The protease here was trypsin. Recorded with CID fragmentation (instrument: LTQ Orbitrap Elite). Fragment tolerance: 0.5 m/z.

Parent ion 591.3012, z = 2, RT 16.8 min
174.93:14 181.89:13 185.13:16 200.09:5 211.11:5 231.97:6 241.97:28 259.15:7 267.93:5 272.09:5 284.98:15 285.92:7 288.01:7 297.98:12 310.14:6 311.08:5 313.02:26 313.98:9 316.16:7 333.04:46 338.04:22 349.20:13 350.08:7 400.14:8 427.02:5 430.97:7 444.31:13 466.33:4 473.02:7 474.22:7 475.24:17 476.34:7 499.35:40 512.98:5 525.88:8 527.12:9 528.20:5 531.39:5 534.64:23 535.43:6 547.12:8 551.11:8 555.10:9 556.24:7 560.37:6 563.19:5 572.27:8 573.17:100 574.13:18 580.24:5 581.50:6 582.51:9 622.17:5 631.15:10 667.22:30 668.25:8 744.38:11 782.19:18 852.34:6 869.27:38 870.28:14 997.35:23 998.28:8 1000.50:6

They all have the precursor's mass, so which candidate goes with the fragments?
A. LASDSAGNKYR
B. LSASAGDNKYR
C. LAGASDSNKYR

C: LAGASDSNKYR. b and y ions matched: 10 for A, 6 for B and 14 for C.

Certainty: almost certain
Explained peaks:
174.93	y1
338.04	y2
580.24	y4
667.22	y5
782.19	y6
869.27	y7
997.35	y9
499.35	y9^2+
534.64	y10^2+
185.13	b2
241.97	b3
313.02	b4
400.14	b5
563.19	y4-17
852.34	y7-17
284.98	a4
668.25	y5 iso1
870.28	y7 iso1
998.28	y9 iso1